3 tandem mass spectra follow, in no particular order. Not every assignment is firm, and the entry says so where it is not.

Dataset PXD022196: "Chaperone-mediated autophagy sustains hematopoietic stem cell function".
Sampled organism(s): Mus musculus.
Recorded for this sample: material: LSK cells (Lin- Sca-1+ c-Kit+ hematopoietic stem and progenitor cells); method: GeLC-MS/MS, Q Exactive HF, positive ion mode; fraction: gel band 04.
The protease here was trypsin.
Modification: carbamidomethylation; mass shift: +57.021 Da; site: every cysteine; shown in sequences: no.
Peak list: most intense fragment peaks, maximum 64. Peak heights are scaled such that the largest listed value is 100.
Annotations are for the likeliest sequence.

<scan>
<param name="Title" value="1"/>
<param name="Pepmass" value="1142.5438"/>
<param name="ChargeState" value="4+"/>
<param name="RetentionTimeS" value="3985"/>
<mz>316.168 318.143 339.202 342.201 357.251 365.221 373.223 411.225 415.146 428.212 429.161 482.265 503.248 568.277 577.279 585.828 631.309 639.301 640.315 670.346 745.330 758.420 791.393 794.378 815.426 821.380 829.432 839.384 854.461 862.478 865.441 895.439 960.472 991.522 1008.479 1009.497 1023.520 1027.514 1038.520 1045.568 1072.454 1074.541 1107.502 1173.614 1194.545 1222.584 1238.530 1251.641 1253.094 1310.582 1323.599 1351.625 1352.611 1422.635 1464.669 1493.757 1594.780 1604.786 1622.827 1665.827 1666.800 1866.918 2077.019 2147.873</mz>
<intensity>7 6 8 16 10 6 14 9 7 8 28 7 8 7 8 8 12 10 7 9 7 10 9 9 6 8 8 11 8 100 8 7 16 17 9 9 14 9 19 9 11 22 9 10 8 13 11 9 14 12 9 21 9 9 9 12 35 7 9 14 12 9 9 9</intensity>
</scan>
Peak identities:
- y3, 357.251
- y7, 829.432
- y8, 960.472
- y10, 1222.584
- y13, 1594.780
- y14, 1665.827
- y18++, 1038.520
- y34+++, 1323.599
- b3, 342.201
- b6, 670.346
- b8, 854.461
- b9, 991.522
- b11, 1251.641
- b13, 1493.757
- b14, 1622.827
- b23++, 1351.625
- y25-NH3++, 1464.669
- b14-H2O, 1604.786
- internal-APF, 316.168
- internal-PFK, 373.223
- internal-EPIA, 411.225
- internal-DPSD, 415.146
- internal-VEQA, 428.212
- internal-PSDE, 429.161
- internal-PIAEA, 482.265
- internal-PYLE, 503.248
- internal-PSDEPI, 639.301
Likeliest peptide: IEVEQALAHPYLEQ(deam)YYDPSDEPIAEAPFKFDMELDDLPK (confidence 0.30); else IEVEQALAHPYLEQYYDPSDEPIAEAPFKFDMELDDLPK via the M+1 peak (confidence 0.25)

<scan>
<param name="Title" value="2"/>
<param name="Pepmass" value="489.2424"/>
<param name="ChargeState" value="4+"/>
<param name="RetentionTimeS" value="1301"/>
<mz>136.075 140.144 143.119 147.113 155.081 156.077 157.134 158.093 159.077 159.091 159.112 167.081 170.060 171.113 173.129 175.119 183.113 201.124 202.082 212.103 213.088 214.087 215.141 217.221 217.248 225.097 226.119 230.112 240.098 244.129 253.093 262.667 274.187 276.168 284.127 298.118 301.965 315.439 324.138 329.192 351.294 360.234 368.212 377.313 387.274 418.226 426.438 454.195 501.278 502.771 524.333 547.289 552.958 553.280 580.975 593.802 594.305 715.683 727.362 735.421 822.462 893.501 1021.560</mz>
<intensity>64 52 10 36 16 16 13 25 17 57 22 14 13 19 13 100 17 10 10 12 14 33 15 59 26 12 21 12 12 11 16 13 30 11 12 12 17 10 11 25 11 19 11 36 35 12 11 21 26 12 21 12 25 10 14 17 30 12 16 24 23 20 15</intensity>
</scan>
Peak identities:
- y1, 175.119
- y2, 274.187
- y3, 387.274
- y4, 524.333
- y4++, 262.667
- y7, 735.421
- y7++, 368.212
- y8, 822.462
- y9, 893.501
- y10, 1021.560
- y1-NH3, 158.093
- y10-NH3++, 502.771
- b2-H2O, 240.098
- b4-H2O, 454.195
- a2, 230.112
- internal-SGG, 202.082
- internal-GGP, 212.103
- immonium W, 159.091
Likeliest peptide: QEVDHHWQASGGPHIVR via the M+1 peak (confidence 0.99)
Stretches of unproven order: Q1-W7, G11-P13

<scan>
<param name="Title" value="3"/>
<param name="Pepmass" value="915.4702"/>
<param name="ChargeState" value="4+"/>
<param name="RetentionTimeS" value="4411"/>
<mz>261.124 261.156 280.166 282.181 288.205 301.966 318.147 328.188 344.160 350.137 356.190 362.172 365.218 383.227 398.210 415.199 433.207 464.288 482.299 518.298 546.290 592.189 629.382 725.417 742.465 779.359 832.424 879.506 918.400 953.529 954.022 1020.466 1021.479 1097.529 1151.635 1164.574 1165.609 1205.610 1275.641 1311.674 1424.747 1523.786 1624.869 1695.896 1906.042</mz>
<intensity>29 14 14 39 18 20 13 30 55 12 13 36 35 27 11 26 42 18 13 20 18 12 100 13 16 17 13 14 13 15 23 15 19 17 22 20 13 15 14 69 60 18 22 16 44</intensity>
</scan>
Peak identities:
- y2, 288.205
- y5, 629.382
- y6, 742.465
- y7, 879.506
- y10, 1151.635
- y11, 1311.674
- y12, 1424.747
- y14, 1624.869
- y15, 1695.896
- y17, 1906.042
- y17++, 953.529
- b4, 356.190
- internal-ALP, 282.181
- internal-PYT-H2O, 344.160
- internal-SFD, 350.137
- internal-PYT, 362.172
- internal-TALP, 383.227
- internal-PYTA, 433.207
- internal-PLATV, 482.299
- internal-PYTAL, 546.290
- y17++ iso1, 954.022
Likeliest peptide: NAGISFDSVCGVPYTALPLATVICSANHIPMLIR via the M+1 peak (confidence 0.90)
Stretches of unproven order: N1-I4, S5-L17, P18-L19, T21-V22, S25-N27, P30-L32, I33-R34